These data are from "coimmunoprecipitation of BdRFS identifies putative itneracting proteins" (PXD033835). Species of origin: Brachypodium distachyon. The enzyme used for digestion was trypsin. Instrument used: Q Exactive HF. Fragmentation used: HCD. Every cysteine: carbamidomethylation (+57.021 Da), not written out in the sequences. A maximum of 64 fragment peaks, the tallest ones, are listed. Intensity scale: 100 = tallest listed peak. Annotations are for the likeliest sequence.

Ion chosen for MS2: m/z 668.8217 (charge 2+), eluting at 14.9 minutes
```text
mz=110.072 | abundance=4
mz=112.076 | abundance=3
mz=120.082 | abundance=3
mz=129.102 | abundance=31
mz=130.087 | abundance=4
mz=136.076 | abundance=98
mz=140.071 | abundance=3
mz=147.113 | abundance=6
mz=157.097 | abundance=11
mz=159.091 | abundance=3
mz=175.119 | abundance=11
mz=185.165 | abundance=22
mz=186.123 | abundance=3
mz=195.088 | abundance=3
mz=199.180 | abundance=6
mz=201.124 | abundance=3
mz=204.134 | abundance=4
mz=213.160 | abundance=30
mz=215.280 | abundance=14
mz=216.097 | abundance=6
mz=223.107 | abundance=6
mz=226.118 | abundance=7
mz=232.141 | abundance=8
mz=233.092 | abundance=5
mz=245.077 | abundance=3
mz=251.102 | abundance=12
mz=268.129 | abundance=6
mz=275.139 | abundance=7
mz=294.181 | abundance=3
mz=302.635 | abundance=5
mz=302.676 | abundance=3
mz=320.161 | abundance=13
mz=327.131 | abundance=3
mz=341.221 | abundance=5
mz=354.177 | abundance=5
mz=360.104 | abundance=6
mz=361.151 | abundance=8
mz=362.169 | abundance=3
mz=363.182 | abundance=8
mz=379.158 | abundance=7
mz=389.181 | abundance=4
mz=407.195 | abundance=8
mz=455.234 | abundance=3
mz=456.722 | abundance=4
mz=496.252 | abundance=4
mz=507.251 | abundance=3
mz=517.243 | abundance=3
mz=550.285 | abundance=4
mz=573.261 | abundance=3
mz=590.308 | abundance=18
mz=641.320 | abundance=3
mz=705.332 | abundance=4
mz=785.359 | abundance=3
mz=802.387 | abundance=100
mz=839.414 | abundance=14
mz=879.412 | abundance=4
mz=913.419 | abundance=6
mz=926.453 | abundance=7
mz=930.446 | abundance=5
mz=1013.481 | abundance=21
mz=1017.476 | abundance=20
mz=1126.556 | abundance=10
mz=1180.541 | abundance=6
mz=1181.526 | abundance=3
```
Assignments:
y7	802.387
imm(Y)	136.076
a2	129.102
y9	1017.476
y5	590.308
b3	320.161
internal-YS	251.102
y1	175.119
b2	157.097
y2	232.141
y3	363.182
b4	407.195
internal-QP	226.118
internal-SQ	216.097
y10	1180.541
internal-YS-CO	223.107
y8-NH3	913.419
internal-YS-H2O	233.092
y8	930.446
y8-H2O^2+	456.722
b4-H2O	389.181
y6	705.332
internal-PDN	327.131
y7-NH3	785.359
b5-H2O	517.243
Possible identities: {"GVYSQPDNIMGR": "near certain, 99%"}
Modified residues: none
Chemical formula: C56H89N17O19S
Explained intensity: 62%
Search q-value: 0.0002
Protein: Peptidase M16C associated domain-containing protein (LOC100836872, I1IEX5)
Location: 268-279
Organism: Brachypodium distachyon
Neutral mass: 1335.629 Da